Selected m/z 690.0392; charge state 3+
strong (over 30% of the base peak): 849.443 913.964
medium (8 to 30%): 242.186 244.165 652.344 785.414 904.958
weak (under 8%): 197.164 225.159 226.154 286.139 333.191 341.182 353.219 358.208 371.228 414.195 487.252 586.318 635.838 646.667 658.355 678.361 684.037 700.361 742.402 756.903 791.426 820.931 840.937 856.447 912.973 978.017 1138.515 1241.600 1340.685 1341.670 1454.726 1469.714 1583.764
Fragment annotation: 225.16 b2-NH3 | 226.15 y2-H2O | 242.19 b2 | 244.17 y2 | 341.18 y3-NH3 | 353.22 b3-H2O | 358.21 y3 | 371.23 b3 | 487.25 y4 | 586.32 y5 | 635.84 y11(2+) | 652.34 y18(3+) | 684.04 prec-H2O(3+) | 700.36 y12(2+) | 756.90 y13(2+) | 785.41 y14(2+) | 791.43 b15(2+) | 820.93 y15(2+) | 840.94 y16-NH3(2+) | 849.44 y16(2+) | 904.96 y17-H2O(2+) | 912.97 b17(2+) | 913.96 y17(2+) | 978.02 y18(2+)
Peptide: LKEGAGLEATRNEIVENPK (99%)
Formula: C88H150N26O31
Theoretical neutral mass: 2067.0960 Da
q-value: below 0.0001
From protein: NLPA lipoprotein (CLOSTASPAR_03653, C0D313)
Taxon: [Clostridium] asparagiforme

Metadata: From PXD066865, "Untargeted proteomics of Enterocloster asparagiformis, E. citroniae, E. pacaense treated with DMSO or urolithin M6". Sample details: material: cell lysate; treatment: vehicle (DMSO); time: 4 h. The proteins had been digested by trypsin. Acquisition instrument: Orbitrap Fusion.